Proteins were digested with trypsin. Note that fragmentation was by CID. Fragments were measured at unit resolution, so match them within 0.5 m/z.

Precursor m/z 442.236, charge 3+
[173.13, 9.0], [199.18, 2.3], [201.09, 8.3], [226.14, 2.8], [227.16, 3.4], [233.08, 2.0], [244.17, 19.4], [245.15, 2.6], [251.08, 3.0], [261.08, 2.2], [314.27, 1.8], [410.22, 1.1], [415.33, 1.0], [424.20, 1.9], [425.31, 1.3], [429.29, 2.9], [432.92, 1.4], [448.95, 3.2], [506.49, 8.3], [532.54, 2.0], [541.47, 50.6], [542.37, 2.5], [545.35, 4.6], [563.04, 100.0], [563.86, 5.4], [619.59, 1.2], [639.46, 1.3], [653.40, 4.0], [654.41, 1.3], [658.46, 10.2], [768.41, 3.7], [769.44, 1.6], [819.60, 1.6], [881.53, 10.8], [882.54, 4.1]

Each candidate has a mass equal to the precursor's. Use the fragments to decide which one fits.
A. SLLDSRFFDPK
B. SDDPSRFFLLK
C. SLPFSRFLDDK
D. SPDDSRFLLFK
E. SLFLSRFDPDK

A. b and y ions matched in the spectrum: 12 for A, 4 for B, 5 for C, 4 for D and 5 for E.

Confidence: 99%
Annotated peaks:
y2 +PK 244.17
y5 +FFD 653.40
y7^2+ +SR 448.95
y8^2+ +D 506.49
y9^2+ +L 563.04
b2 +SL 201.09
b3 +L 314.27
b4 +D 429.29
b9^2+ 541.47
y2-18 226.14
y2-17 227.16
a2 173.13